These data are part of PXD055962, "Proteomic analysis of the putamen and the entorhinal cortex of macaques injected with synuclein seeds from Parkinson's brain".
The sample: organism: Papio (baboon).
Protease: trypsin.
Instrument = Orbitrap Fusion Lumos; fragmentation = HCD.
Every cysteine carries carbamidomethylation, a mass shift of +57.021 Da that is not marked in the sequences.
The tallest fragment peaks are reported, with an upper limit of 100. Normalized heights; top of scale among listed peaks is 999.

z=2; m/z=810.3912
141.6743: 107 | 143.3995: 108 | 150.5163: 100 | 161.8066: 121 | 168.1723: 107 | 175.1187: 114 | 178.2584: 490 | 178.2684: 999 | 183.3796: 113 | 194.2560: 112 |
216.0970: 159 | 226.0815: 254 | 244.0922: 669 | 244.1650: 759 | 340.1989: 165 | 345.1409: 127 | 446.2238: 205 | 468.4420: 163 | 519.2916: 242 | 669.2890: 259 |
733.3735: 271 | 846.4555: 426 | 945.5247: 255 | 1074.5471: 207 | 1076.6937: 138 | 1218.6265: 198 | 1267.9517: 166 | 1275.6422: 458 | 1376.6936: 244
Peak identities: 244.17: y2 +PK, 446.22: y4 +SD, 733.37: y7 +TSV, 846.46: y8 +L, 945.52: y9 +V, 1218.63: y12 +GSE, 1275.64: y13 +G, 1376.69: y14 +T, 244.09: b2 +NE, 345.14: b3 +T, 226.08: b2-18, 216.10: a2
Peptide candidates: {"NETGGSEVLTSVSDPK": "99%"}
Modifications: none
Precursor error: -0.5 ppm
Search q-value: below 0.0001
Precursor neutral mass: 1618.768 Da
Residues the ladder does not order: N1-E2, G5-E7, T10-V12, S13-D14, P15-K16